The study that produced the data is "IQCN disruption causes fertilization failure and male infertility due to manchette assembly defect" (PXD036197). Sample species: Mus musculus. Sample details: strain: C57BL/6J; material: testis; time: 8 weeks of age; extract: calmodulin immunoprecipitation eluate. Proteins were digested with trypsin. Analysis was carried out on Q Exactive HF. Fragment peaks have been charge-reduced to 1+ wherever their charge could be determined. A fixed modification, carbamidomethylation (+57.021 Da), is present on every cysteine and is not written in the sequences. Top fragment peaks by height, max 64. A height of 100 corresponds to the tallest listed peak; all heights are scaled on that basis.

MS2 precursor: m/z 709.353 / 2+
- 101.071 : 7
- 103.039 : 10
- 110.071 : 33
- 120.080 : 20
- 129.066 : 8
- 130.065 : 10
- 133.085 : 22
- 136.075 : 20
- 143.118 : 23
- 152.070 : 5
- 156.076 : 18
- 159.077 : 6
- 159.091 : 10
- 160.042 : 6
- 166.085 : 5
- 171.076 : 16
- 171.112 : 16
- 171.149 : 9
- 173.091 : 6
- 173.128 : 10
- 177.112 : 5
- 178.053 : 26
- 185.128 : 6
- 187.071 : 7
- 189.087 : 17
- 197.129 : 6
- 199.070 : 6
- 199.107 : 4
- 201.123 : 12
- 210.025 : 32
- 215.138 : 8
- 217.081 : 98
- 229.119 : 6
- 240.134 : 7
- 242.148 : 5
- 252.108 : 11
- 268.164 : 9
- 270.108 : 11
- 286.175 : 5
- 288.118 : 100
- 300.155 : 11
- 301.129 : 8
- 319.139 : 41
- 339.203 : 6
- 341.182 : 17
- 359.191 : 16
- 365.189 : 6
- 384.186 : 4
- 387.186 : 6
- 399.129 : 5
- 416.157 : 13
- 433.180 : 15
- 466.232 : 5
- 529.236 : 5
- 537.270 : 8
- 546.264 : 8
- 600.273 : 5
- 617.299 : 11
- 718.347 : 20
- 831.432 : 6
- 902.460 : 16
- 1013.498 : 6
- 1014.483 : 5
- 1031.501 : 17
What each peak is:
- y2 +HY, 319.14
- y3 +N, 433.18
- y4 +L, 546.26
- y5 +A, 617.30
- y6 +T, 718.35
- y7 +L, 831.43
- y8 +A, 902.46
- y9 +E, 1031.50
- b2 +TD, 217.08
- b3 +A, 288.12
- b4 +V, 387.19
- y2-H2O, 301.13
- y3-NH3, 416.16
- y4-NH3, 529.24
- y5-NH3, 600.27
- y9-H2O, 1013.50
- y9-NH3, 1014.48
- b2-H2O, 199.07
- b3-H2O, 270.11
- a2, 189.09
- a4, 359.19
- int. AV-CO, 143.12
- int. DA-CO, 159.08
- int. AV, 171.11
- int. TA, 173.09
- int. AL, 185.13
- int. DA, 187.07
- int. LT-H2O, 197.13
- int. VE-CO, 201.12
- int. LT, 215.14
- int. VE, 229.12
- int. NH, 252.11
- int. ALT-H2O, 268.16
- int. ALT, 286.18
- int. AVE, 300.16
- int. LNH, 365.19
- immonium H, 110.07
- immonium Y, 136.08
Best hit: TDAVEALTALNHY
ID confidence: confident, 99%
Formula: C62H96N16O22 | Calculated monoisotopic mass: 1416.6885 Da | Bond coverage: 10 of 12 | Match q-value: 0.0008 | Protein match: Heterogeneous nuclear ribonucleoprotein L-like (Hnrnpll, Q921F4) | Protein positions: 556-568 | Species: Mus musculus | Specificity: one end was not made by the enzyme | Order not fixed by the main ion series: T1-D2, H12-Y13